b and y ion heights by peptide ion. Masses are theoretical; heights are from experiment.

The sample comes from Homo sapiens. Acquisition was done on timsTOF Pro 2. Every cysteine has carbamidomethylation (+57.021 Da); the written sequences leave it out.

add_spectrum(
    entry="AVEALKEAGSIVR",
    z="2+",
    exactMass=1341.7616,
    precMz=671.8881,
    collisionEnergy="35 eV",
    ms2=[(300.155, 999, "b3"), (371.193, 428, "b4"), (484.277, 845, "b5"), (531.325, 296, "y5"), (602.362, 384, "y6"), (731.405, 692, "y7"), (741.414, 538, "b7"), (812.451, 856, "b8"), (859.500, 878, "y8"), (972.584, 362, "y9"), (1043.621, 472, "y10"), (1172.663, 680, "y11"), (1271.732, 395, "y12")]
)

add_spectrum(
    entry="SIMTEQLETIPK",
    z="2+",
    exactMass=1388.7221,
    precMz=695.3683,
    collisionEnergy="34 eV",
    ms2=[(201.123, 108, "b2"), (244.166, 502, "y2"), (332.164, 192, "b3"), (357.250, 112, "y3"), (433.212, 202, "b4"), (458.297, 192, "y4"), (562.254, 105, "b5"), (587.340, 386, "y5"), (690.313, 159, "b6"), (700.424, 471, "y6"), (803.397, 85, "b7"), (828.483, 677, "y7"), (932.439, 78, "b8"), (957.525, 278, "y8"), (1033.487, 93, "b9"), (1058.573, 999, "y9"), (1146.571, 38, "b10"), (1189.613, 360, "y10"), (1243.624, 28, "b11")]
)

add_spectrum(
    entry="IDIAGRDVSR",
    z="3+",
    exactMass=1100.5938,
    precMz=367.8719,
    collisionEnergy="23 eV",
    ms2=[(316.677, 316, "y5++"), (361.219, 70, "y3"), (380.707, 303, "y7++"), (437.249, 582, "y8++"), (476.246, 386, "y4"), (494.762, 999, "y9++"), (689.369, 215, "y6")]
)

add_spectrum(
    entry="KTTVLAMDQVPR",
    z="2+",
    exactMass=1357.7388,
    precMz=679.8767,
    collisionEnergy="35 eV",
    ms2=[(230.150, 819, "b2"), (272.172, 711, "y2"), (371.240, 504, "y3"), (430.266, 468, "b4"), (499.299, 468, "y4"), (543.350, 207, "b5"), (614.326, 666, "y5"), (614.387, 630, "b6"), (745.366, 801, "y6"), (745.428, 108, "b7"), (816.403, 999, "y7"), (860.455, 207, "b8"), (929.487, 540, "y8"), (988.513, 585, "b9"), (1028.556, 477, "y9"), (1087.582, 306, "b10"), (1129.603, 630, "y10"), (1230.651, 513, "y11")]
)

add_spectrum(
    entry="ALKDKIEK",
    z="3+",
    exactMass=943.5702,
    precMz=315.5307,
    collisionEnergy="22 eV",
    ms2=[(276.155, 538, "y2"), (316.684, 434, "y5++"), (380.732, 999, "y6++"), (389.239, 482, "y3"), (428.250, 344, "b4"), (437.274, 909, "y7++"), (517.334, 496, "y4"), (556.345, 324, "b5"), (632.361, 751, "y5"), (760.456, 448, "y6")]
)

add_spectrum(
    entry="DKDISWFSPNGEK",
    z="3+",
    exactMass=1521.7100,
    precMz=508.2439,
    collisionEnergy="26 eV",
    ms2=[(244.129, 234, "b2"), (272.640, 234, "y5++"), (316.156, 160, "y6++"), (333.177, 145, "y3"), (359.156, 178, "b3"), (373.179, 135, "b6++"), (389.690, 234, "y7++"), (447.220, 178, "y4"), (472.240, 145, "b4"), (490.230, 406, "b8++"), (538.756, 178, "b9++"), (544.273, 999, "y5"), (559.272, 581, "b5"), (631.305, 839, "y6"), (640.301, 138, "y11++"), (745.352, 682, "b6"), (778.373, 725, "y7"), (892.420, 270, "b7"), (964.452, 194, "y8"), (979.452, 163, "b8"), (1051.484, 188, "y9"), (1076.505, 83, "b9")]
)

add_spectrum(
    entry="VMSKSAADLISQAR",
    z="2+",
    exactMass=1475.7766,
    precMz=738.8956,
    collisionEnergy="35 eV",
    ms2=[(231.116, 544, "b2"), (318.148, 410, "b3"), (374.215, 370, "y3"), (446.243, 354, "b4"), (461.247, 404, "y4"), (533.275, 326, "b5"), (574.331, 62, "y5"), (604.312, 62, "b6"), (675.349, 387, "b7"), (687.415, 348, "y6"), (790.376, 152, "b8"), (802.442, 600, "y7"), (873.479, 331, "y8"), (903.460, 303, "b9"), (944.516, 152, "y9"), (1016.544, 112, "b10"), (1031.548, 999, "y10"), (1159.643, 180, "y11"), (1231.635, 135, "b12"), (1246.675, 281, "y12")]
)

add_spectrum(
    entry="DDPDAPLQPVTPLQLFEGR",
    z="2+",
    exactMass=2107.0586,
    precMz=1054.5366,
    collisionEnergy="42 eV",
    ms2=[(443.141, 825, "b4"), (508.251, 999, "y4"), (514.178, 859, "b5"), (611.231, 128, "b6"), (621.336, 627, "y5"), (724.315, 407, "b7"), (749.394, 500, "y6"), (852.373, 825, "b8"), (959.531, 558, "y8"), (1048.495, 244, "b10"), (1060.579, 674, "y9"), (1149.542, 128, "b11"), (1159.647, 325, "y10"), (1256.700, 697, "y11"), (1384.758, 593, "y12"), (1594.895, 128, "y14")]
)